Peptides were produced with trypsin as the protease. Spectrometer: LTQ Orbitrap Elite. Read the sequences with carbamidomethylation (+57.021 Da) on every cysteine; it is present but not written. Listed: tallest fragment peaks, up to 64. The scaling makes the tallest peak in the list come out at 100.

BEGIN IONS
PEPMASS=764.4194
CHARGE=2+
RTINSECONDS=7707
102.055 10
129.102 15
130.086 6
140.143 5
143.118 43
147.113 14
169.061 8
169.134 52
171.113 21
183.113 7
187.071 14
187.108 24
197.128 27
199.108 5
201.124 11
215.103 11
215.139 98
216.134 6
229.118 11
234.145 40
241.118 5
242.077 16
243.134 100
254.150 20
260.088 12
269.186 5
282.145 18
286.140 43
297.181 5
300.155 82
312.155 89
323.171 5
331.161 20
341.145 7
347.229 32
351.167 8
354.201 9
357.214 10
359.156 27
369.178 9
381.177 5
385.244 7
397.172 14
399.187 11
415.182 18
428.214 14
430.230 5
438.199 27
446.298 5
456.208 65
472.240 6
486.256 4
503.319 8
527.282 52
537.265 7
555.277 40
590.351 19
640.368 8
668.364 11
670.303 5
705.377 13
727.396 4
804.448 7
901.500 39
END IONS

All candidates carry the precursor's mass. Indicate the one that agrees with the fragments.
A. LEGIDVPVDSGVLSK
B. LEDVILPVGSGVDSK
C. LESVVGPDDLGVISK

Selected: A, LEGIDVPVDSGVLSK. Number of matched b and y ions: 11 for A, 3 for B and 6 for C.

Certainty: 0.99
Peak annotations: 243.134 [b2]; 215.139 [a2]; 312.155 [DVP internal]; 300.155 [b3]; 456.208 [PVDSG internal]; 286.140 [GID internal]; 234.145 [y2]; 555.277 [PVDSGV internal]; 901.500 [y9]; 347.229 [y3]; 359.156 [VDSG internal]; 590.351 [y6]; 282.145 [b3-H2O]; 415.182 [EGID internal]; 242.077 [DSG-H2O internal]; 129.102 [y1-H2O]; 147.113 [y1]; 705.377 [y7]; 260.088 [DSG internal]; 399.187 [PVDS internal]; 102.055 [immonium E]; 357.214 [SGVL internal]; 503.319 [y5]; 804.448 [y8]; 130.086 [y1-NH3]; 216.134 [y2-H2O]; 446.298 [y4]